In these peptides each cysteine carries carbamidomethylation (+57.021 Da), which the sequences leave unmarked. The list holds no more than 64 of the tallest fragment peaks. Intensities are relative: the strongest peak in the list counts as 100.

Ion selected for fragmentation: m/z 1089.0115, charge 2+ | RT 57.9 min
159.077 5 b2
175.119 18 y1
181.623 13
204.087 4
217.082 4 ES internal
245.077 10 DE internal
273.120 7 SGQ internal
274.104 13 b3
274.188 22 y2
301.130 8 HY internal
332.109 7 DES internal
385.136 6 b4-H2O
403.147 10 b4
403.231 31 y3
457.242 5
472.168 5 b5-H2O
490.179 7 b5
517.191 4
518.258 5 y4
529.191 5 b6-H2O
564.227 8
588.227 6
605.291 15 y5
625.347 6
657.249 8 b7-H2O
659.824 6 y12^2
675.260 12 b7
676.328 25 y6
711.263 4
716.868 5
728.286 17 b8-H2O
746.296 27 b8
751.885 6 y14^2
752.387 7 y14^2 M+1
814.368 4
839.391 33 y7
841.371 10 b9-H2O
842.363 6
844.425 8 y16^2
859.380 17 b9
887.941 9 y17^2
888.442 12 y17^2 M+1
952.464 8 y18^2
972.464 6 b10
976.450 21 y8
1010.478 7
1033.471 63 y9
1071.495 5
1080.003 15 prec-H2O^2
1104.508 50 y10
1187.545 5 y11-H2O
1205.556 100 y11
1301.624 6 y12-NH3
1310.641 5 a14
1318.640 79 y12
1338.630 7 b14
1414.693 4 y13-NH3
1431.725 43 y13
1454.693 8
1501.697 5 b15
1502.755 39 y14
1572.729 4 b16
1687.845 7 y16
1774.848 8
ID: SADESGQALLTAGHYASDEVR
How sure: secure
Molecular formula: C90H141N27O36; Monoisotopic mass: 2176.0033 Da; Error: +2.4 ppm; Share of listed intensity explained: 90%; Backbone bonds with an ion: 18 of 20; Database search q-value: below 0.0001; Measured neutral mass: 2176.008 Da; Residues the ladder does not order: S1-A2, G6-Q7

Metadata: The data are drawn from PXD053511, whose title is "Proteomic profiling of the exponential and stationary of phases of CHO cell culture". Biological source: Cricetulus griseus. Cells treated briefly with cycloheximide, pelleted, RIPA lysis with sonication, semi-automated SP3 tryptic digestion; nano-LC C18 (50 cm PepMap) 140 min gradient, Orbitrap Eclipse positive-mode DDA with HCD, Orbitrap MS2. Sample conditions: strain: CHO-K1GS (non-antibody producing); material: cell pellet; medium: CD FortiCHO with 4 mM L-glutamine; treatment: cycloheximide before harvest; dose: 100 µg/ml for 5 min; time: 96 h (exponential phase). Protease used: trypsin. Acquisition: HCD on Orbitrap Eclipse.